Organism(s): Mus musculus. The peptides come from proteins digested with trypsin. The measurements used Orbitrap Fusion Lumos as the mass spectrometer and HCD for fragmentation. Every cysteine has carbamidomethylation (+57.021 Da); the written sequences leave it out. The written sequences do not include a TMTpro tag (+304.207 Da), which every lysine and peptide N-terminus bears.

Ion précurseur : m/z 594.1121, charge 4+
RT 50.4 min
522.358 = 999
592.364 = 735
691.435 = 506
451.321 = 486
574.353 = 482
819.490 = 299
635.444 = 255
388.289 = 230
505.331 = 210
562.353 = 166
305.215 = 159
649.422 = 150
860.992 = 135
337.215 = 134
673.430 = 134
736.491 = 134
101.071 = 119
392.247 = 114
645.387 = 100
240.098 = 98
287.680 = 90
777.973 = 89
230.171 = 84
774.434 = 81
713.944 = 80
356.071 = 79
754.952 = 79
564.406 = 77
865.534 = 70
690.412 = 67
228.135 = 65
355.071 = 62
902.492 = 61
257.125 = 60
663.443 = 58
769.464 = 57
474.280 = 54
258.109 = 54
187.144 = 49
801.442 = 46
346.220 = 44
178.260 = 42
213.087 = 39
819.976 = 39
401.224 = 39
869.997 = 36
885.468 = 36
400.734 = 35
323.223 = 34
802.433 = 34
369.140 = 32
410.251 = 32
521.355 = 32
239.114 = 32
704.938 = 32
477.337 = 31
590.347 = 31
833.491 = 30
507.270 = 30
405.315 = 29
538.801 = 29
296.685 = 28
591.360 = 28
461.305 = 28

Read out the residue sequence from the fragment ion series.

Precursor (4+) at m/z 594.1121: neutral mass 2372.419 Da.

y series, read from the C-terminus, starting from water plus a proton (19.018):
y1 451.321: +432.303 = K(+304.21)
y2 522.358: +71.037 = A
y3 635.444: +113.086 = L/I
y4 736.491: +101.047 = T
y5 865.534: +129.043 = E
Mass difference, last y ion to MH+: 1507.89 = unidentified residues

b series, read from the N-terminus, beginning at a proton (1.007):
b1 392.247: +391.240 = S with the terminal +304.21
b2 505.331: +113.084 = L/I
b3 592.364: +87.033 = S
b4 691.435: +99.071 = V
b5 819.490: +128.055 = Q

The complement of y 865.534 lies 689.41 from b 819.490: unidentified residues

So far the sequence reads SLSVQ<gap 689.41>ETLAK, with masses in place of the unread parts. Each L may be isoleucine.

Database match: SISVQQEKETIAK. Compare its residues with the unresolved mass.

689.41: QEK[TMTpro], 689.403 by calculation
The whole peptide comes to 2372.410 Da, against 2372.419 measured.

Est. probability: 99%
Peak labels:
101.07	imm(Q)
228.14	internal VQ
240.10	internal QE-H2O
257.13	internal QQ
258.11	internal QE
305.22	tag ion
392.25	b1
451.32	y1
477.34	a2
505.33	b2
522.36	y2
562.35	internal EK
574.35	b3-H2O
592.36	b3
635.44	y3
649.42	y6²⁺
690.41	internal QEK
691.44	b4
704.94	y7-H2O²⁺
713.94	y7²⁺
736.49	y4
754.95	b8²⁺
769.46	y8-NH3²⁺
777.97	y8²⁺
819.49	b5
833.49	y9-NH3²⁺
860.99	b10-H2O²⁺
865.53	y5
870.00	b10²⁺